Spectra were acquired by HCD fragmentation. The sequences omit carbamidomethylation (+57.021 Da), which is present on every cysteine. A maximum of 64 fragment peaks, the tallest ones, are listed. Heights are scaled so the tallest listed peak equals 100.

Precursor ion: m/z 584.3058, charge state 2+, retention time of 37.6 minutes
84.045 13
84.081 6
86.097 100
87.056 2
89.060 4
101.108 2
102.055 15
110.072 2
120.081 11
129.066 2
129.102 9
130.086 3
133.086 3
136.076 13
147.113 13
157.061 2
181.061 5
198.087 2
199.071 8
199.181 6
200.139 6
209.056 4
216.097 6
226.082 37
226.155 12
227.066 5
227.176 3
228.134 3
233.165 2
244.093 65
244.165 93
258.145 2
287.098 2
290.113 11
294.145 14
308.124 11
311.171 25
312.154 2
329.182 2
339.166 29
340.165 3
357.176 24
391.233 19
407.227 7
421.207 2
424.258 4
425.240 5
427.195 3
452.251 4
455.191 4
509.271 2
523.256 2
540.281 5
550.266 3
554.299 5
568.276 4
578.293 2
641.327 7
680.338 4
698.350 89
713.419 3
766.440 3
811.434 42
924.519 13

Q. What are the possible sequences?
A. ENLLGSYFPK, probability 99%

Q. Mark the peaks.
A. 147.113 (y1), 244.165 (y2), 391.233 (y3), 554.299 (y4), 641.327 (y5), 698.350 (y6), 811.434 (y7), 924.519 (y8), 244.093 (b2), 357.176 (b3), 129.102 (y1-H2O), 130.086 (y1-NH3), 226.155 (y2-H2O), 680.338 (y6-H2O), 226.082 (b2-H2O), 227.066 (b2-NH3), 339.166 (b3-H2O), 452.251 (b4-H2O), 509.271 (b5-H2O), 102.055 (a1), 216.097 (a2), 329.182 (a3), 199.181 (internal LL-CO), 200.139 (internal NL-CO), 227.176 (internal LL), 228.134 (internal NL), 258.145 (internal LGS), 290.113 (internal GSY-H2O), 308.124 (internal GSY), 421.207 (internal LGSY), 455.191 (internal GSYF), 84.045 (imm E-H2O), 84.081 (imm K-NH3), 86.097 (imm L/I), 87.056 (imm N), 101.108 (imm K), 120.081 (imm F), 136.076 (imm Y)